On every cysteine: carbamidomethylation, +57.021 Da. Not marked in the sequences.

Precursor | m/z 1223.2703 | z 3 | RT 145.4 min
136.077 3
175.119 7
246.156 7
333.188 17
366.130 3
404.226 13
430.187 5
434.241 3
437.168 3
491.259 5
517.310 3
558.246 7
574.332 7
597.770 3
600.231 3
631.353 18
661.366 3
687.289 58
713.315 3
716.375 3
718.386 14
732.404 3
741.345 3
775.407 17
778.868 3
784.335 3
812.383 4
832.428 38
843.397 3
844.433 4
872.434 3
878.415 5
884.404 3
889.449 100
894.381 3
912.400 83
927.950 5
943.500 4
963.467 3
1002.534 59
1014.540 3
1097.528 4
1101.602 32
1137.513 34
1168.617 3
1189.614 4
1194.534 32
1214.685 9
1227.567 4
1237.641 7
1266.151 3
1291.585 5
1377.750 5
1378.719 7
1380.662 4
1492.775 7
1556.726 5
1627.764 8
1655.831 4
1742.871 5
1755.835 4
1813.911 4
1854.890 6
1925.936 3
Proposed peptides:
1. [Acetyl]-ACRQEPQPQGPPPAAGAVASYDYLVIGGGSGGLASAR, 99%
Mods: acetylation on the N-terminus
Chemical formula: C158H247N47O52S
Calculated monoisotopic mass: 3666.7849 Da
Precursor mass error: +1.1 ppm
Bonds covered: 30 of 36
Protein: Glutathione reductase, mitochondrial (GSR, P00390)
Organism: Homo sapiens
Precursor neutral mass: 3666.789 Da
Ion assignments:
136.077 3 imm(Y)
175.119 7 y1
246.156 7 y2
333.188 17 y3
366.130 3 int(SYD)
404.226 13 y4
430.187 5 b3
434.241 3 int(PPPAA)
437.168 3 int(ASYD)
491.259 5 int(PPPAAG)
517.310 3 y5
558.246 7 b4
574.332 7 y6
597.770 3 b10^2
600.231 3 unassigned
631.353 18 y7
661.366 3 unassigned
687.289 58 b5
713.315 3 unassigned
716.375 3 unassigned
718.386 14 y8
732.404 3 unassigned
741.345 3 unassigned
775.407 17 y9
778.868 3 b14^2
784.335 3 b6
812.383 4 unassigned
832.428 38 y10
843.397 3 unassigned
844.433 4 unassigned
872.434 3 unassigned
878.415 5 b17^2
884.404 3 a7
889.449 100 y11
894.381 3 unassigned
912.400 83 b7
927.950 5 b18^2
943.500 4 unassigned
963.467 3 b19^2
1002.534 59 y12
1014.540 3 unassigned
1097.528 4 unassigned
1101.602 32 y13
1137.513 34 b9
1168.617 3 unassigned
1189.614 4 unassigned
1194.534 32 b10
1214.685 9 y14
1227.567 4 b23^2
1237.641 7 y27^2
1266.151 3 y28^2
1291.585 5 b11
1377.750 5 y15
1378.719 7 unassigned
1380.662 4 unassigned
1492.775 7 y16
1556.726 5 b14
1627.764 8 b15
1655.831 4 y17
1742.871 5 y18
1755.835 4 b17
1813.911 4 y19
1854.890 6 b18
1925.936 3 b19

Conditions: Organism: Homo sapiens. Conditions of this sample: strain: K562; material: cytoplasmic fraction; extract: total protein; method: nanoLC-MS/MS Q Exactive Plus, data-dependent. Spectra were acquired by HCD fragmentation.